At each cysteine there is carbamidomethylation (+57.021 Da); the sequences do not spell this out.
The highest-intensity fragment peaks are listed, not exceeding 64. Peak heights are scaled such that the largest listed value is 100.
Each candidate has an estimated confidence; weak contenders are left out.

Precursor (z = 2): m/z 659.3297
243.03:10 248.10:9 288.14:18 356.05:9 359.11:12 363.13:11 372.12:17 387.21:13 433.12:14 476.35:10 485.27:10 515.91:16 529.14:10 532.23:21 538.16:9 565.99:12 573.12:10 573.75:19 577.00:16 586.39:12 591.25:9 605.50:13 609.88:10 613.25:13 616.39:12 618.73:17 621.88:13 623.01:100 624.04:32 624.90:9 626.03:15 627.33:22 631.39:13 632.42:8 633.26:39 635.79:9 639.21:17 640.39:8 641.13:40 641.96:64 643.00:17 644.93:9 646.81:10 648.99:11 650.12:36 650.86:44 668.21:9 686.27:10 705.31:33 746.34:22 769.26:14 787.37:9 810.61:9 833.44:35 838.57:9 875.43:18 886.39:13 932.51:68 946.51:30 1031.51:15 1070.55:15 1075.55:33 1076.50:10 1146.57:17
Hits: {"LEELQNDLDTK": "99%"}
Formula: C55H92N14O23 | Calculated monoisotopic mass: 1316.6460 Da | Cleavages seen: 8 of 10 | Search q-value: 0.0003 | Residues the ladder does not order: L1-E2, T10-K11
Fragment matches:
* 248.10 = y2
* 363.13 = y3
* 476.35 = y4
* 591.25 = y5
* 705.31 = y6
* 833.44 = y7
* 946.51 = y8
* 1075.55 = y9
* 243.03 = b2
* 372.12 = b3
* 485.27 = b4
* 613.25 = b5
* 1070.55 = b9
* 650.12 = parent-H2O++
* 1076.50 = y9 M+1

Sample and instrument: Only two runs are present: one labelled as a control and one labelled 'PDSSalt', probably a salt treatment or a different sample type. enzyme=trypsin. Acquired with CID fragmentation. MS2 resolution: low (0.5 m/z tolerance).